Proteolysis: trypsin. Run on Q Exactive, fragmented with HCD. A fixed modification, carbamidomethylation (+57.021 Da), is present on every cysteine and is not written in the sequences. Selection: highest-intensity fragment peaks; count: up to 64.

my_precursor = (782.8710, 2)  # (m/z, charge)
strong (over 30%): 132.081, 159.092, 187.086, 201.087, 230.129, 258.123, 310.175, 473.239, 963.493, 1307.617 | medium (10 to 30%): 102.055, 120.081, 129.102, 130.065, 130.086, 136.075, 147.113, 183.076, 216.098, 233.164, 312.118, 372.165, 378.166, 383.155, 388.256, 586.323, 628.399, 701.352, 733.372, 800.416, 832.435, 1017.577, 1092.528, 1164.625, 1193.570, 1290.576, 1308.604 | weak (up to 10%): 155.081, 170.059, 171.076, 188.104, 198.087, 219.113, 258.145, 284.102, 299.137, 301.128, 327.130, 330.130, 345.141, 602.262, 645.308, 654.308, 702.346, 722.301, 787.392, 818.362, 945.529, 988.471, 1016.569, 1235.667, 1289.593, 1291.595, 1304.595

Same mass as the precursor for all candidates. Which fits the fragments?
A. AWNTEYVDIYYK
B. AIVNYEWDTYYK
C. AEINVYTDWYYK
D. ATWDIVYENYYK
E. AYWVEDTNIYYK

Best fit: A
b and y ions matched in the spectrum: 14 for A, 3 for B, 4 for C, 3 for D and 4 for E.

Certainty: 0.99
Ion assignments: b2 at 258.123; a2 at 230.129; y3 at 473.239; y7 at 963.493; y10 at 1307.617; y2 at 310.175; W immonium at 159.092; Y immonium at 136.075; int NT at 216.098; y1 at 147.113; y5 at 701.352; y4 at 586.323; y8 at 1092.528; y1-H2O at 129.102; y9 at 1193.570; y6 at 800.416; y1-NH3 at 130.086; y10-NH3 at 1290.576; E immonium at 102.055; int YVD at 378.166; b3 at 372.165; y10-H2O at 1289.593; int NTE-H2O at 327.130; int NT-CO at 188.104; int NT-H2O at 198.087; int NTE at 345.141; y10-H2O++ at 645.308; b5 at 602.262; y10++ at 654.308; int WN at 301.128